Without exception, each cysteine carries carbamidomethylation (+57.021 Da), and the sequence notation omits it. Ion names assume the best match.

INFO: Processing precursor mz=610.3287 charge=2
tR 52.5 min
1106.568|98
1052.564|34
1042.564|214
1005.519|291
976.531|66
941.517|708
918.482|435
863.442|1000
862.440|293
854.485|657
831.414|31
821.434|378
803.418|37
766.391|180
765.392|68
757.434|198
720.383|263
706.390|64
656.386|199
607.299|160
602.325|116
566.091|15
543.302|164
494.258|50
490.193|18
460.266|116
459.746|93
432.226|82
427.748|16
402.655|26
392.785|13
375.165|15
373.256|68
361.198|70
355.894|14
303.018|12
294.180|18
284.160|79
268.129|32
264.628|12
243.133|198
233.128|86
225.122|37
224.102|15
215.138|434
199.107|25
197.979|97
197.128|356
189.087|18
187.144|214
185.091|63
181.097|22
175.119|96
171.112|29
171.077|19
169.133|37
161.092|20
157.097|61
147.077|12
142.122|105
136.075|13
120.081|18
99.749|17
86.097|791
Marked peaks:
ion	m/z
Imm-L/I	86.097
int(SP-CO)	157.097
int(TS-CO)	161.092
int(TS-H2O)	171.077
int(PT-CO)	171.112
y1	175.119
int(PT-H2O)	181.097
int(SP)	185.091
a2	187.144
int(TS)	189.087
b2-H2O	197.128
int(PT)	199.107
b2	215.138
b3-H2O	284.160
y2	361.198
y7-CH4SO++	427.748
y7++	459.746
y3	460.266
y8-H2O++	494.258
y4-CH4SO	543.302
y4	607.299
y5-CH4SO	656.386
y5	720.383
y6-CH4SO	757.434
y6-H2O	803.418
y6	821.434
y7-CH4SO	854.485
y7	918.482
y8-CH4SO	941.517
y8	1005.519
y9-CH4SO	1042.564
y9	1106.568
Potential peptides:
  ITSPTLM(+15.99)VWR [very high, 99%]
Modifications: oxidation on M7
Backbone bonds with an ion: 9 of 9
Neutral mass: 1218.643 Da

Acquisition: Sample species: Schistosoma mansoni. Recorded for this sample: material: esophageal fragment of adult worm; time: adult, 45 days after mouse infection. The digest was prepared with trypsin. Data were collected on Q Exactive HF.